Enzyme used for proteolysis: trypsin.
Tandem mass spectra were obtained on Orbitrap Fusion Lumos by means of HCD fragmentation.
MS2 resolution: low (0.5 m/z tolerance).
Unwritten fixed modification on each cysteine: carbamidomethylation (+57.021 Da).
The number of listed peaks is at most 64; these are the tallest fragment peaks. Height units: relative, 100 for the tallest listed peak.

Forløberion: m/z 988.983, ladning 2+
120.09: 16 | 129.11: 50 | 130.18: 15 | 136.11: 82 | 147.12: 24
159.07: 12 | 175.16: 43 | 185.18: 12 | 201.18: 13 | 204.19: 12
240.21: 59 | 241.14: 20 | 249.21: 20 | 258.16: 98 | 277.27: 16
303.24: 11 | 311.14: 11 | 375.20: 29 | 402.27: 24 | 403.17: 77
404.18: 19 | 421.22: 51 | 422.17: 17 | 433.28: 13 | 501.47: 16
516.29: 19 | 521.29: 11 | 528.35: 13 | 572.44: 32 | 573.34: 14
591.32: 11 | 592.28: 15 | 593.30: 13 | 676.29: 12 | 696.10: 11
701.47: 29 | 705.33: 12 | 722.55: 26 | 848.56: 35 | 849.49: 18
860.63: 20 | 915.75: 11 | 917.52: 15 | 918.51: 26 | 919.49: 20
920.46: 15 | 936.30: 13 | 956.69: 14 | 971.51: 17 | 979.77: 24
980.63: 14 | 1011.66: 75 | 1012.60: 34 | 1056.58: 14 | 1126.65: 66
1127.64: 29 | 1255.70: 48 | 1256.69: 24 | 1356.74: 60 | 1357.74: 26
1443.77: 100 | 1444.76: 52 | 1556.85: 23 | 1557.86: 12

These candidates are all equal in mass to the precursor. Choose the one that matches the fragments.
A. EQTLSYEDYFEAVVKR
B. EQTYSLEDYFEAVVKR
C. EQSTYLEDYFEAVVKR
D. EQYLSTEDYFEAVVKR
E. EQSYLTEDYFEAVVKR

D, that is, EQYLSTEDYFEAVVKR.

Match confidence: firm
Matched peaks: {"120.09": "imm F", "136.11": "imm Y", "175.16": "y(1)", "240.21": "b(2)-H2O", "258.16": "b(2)", "303.24": "y(2)", "402.27": "y(3)", "403.17": "b(3)-H2O", "421.22": "b(3)", "422.17": "b(3) iso1", "501.47": "y(4)", "516.29": "b(4)-H2O", "572.44": "y(5)", "573.34": "y(5) iso1", "701.47": "y(6)", "705.33": "b(6)-NH3", "722.55": "y(12)(2+) or b(6)", "848.56": "y(7)", "849.49": "y(7) iso1", "860.63": "y(14)(2+)", "1011.66": "y(8)", "1012.60": "y(8) iso1", "1126.65": "y(9)", "1127.64": "y(9) iso1", "1255.70": "y(10)", "1256.69": "y(10) iso1", "1356.74": "y(11)", "1357.74": "y(11) iso1", "1443.77": "y(12)", "1444.76": "y(12) iso1", "1556.85": "y(13)", "1557.86": "y(13) iso1"}